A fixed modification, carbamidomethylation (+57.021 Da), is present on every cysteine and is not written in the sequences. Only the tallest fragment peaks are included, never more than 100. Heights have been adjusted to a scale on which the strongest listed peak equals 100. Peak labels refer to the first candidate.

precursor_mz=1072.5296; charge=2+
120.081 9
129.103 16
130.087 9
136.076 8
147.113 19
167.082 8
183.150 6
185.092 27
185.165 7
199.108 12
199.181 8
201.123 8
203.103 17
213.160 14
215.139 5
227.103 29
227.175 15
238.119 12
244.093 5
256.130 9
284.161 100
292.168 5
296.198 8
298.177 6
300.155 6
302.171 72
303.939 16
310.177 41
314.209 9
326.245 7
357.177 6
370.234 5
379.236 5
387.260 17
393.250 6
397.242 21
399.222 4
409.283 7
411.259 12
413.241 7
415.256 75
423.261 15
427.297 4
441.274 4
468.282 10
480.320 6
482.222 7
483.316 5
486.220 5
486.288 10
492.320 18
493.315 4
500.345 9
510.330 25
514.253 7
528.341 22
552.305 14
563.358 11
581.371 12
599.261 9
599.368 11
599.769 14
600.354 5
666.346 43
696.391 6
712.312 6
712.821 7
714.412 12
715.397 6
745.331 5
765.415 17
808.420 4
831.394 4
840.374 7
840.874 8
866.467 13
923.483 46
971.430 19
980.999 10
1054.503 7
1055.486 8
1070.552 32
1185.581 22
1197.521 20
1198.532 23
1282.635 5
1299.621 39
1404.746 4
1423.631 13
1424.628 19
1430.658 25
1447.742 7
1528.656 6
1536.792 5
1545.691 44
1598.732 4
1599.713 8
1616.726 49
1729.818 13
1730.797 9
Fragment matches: 284.161 (b_3-H2O); 415.256 (b_4); 302.171 (b_3); 1616.726 (y_14); 923.483 (y_8); 1545.691 (y_13); 666.346 (y_5); 310.177 (y_2); 1299.621 (y_11); 1070.552 (y_9); 185.092 (b_2-H2O); 510.330 (b_5-H2O); 1430.658 (y_12); 528.341 (b_5); 1185.581 (y_10); 397.242 (b_4-H2O); 147.113 (y_1); 765.415 (y_6); 203.103 (b_2); 387.260 (a_4); 129.103 (y_1-H2O); 227.175 (LL internal); 423.261 (y_3); 552.305 (y_4); 213.160 (VL internal); 866.467 (y_7); 1729.818 (y_15); 581.371 (b_6-H2O); 130.087 (y_1-NH3); 314.209 (TVL internal); 500.345 (a_5); 120.081 (Imm-F); 199.181 (LL-CO internal); 136.076 (Imm-Y); 296.198 (TVL-H2O internal); 201.123 (TV internal); 1599.713 (y_14-NH3); 413.241 (LLAD internal); 185.165 (VL-CO internal); 326.245 (VLL internal); 696.391 (b_7-H2O); 300.155 (LAD internal); 357.177 (NEI internal); 1528.656 (y_13-NH3); 244.093 (NE internal); 292.168 (y_2-H2O); 1598.732 (y_14-H2O)
Putative peptide: TTVLLADMNDFGTVNEIYK
Certainty: 0.99
Mods: none | Calculated mass: 2143.0507 Da | Mass error: -2.8 ppm | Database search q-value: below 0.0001 | Source protein: 2-iminobutanoate/2-iminopropanoate deaminase (Rida, P52760) | Protein positions: 79-97 | Organism: Mus musculus | Order not shown by the fragments: none
Another precursor seems to contribute: YSCVNLSIKDILEPSAPEPEPECFGSFK, charge 3, m/z 1071.84; its peaks: 745.331 (y_6); 971.430 (y_8); 1197.521 (y_10); 1423.631 (y_12)

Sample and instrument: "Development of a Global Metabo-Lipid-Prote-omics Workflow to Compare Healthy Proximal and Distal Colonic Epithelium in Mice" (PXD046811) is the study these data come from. Taxonomy: Mus musculus. The sample: genotype: wild type; health: healthy. Peptides were generated by digestion with trypsin. Fragmentation by HCD; spectra measured on Q Exactive HF-X.